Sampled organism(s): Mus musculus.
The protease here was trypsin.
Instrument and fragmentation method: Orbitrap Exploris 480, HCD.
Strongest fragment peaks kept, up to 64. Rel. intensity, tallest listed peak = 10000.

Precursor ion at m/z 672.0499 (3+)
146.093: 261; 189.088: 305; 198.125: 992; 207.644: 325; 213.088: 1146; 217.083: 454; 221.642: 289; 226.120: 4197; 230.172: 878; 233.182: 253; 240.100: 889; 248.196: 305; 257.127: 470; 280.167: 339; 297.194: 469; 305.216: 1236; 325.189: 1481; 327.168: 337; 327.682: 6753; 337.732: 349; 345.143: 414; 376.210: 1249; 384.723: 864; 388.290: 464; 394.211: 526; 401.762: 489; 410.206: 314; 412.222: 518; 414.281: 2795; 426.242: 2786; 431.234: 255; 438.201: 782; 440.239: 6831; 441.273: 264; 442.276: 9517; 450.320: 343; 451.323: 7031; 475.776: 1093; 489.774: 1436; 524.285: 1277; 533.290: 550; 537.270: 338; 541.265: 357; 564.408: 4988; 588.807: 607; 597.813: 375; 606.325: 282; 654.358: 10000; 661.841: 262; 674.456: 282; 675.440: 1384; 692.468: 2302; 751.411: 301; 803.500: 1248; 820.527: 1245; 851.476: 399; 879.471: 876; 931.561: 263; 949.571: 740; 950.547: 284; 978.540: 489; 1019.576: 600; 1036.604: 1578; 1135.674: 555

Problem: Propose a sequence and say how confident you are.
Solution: [TMTpro]-HPDPQVSEQQLK[TMTpro] 99%

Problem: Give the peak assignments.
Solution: SE-CO internal (189.088), PQ-CO internal (198.125), PD internal (213.088), SE internal (217.083), b1^2+ (221.642), PQ internal (226.120), QQ internal (257.127), whole tag (305.216), PQV internal (325.189), b3^2+ (327.682), SEQ internal (345.143), b4^2+ (376.210), PQVS internal (412.222), a1 (414.281), b5-H2O^2+ (431.234), PDPQ internal (438.201), b5^2+ (440.239), b1 (442.276), y1 (451.323), b6^2+ (489.774), b7-H2O^2+ (524.285), b7^2+ (533.290), PDPQV internal (537.270), PQVSE internal (541.265), y2 (564.408), b8-H2O^2+ (588.807), b8^2+ (597.813), b3 (654.358), b9^2+ (661.841), y3-H2O (674.456), y3-NH3 (675.440), y3 (692.468), b4 (751.411), y4-NH3 (803.500), y4 (820.527), a5 (851.476), b5 (879.471), y5-H2O (931.561), y5 (949.571), a6 (950.547), b6 (978.540), y6-NH3 (1019.576), y6 (1036.604), y7 (1135.674)

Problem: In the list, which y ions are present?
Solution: y1, y2, y3, y4, y5, y6 and y7.